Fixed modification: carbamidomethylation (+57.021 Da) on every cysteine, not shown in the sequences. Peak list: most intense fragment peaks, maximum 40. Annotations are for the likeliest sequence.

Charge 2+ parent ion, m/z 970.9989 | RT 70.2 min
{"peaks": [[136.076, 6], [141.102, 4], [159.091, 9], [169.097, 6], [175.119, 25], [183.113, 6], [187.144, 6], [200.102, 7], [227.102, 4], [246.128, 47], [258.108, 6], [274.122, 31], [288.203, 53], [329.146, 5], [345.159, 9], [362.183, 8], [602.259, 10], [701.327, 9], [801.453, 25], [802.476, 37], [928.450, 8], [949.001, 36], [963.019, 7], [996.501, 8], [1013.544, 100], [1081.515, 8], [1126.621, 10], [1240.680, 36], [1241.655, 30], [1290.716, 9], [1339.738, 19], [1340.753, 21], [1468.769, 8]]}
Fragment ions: 159.091: imm(W), 175.119: y1, 200.102: internal-AQ, 246.128: a2, 258.108: internal-QE, 274.122: b2, 288.203: y2, 329.146: internal-AQE, 345.159: b3, 602.259: b5, 701.327: b6, 801.453: y6, 928.450: b8, 996.501: y8-NH3, 1013.544: y8, 1126.621: y9, 1240.680: y10, 1339.738: y11, 1340.753: y11+i, 1468.769: y12
Matches:
1. CLAQEVNIPDWIVDLR [99%]
Mass error: +0.3 ppm | Explained intensity: 73% | Order not fixed by the main ion series: C1-L2, P9-D10, W11-D14

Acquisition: The sample was prepared from Homo sapiens. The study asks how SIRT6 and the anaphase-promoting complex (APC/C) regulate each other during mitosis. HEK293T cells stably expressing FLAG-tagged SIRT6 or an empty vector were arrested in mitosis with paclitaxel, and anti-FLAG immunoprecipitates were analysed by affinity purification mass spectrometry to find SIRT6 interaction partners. Recorded for this sample: strain: HEK293T; material: cells; treatment: paclitaxel (mitotic arrest); time: mitosis; medium: DMEM with 10% fetal bovine serum; extract: anti-FLAG immunoprecipitation, in-gel digest. Protease used: trypsin. Fragmentation was carried out by HCD, with Q Exactive HF as the instrument.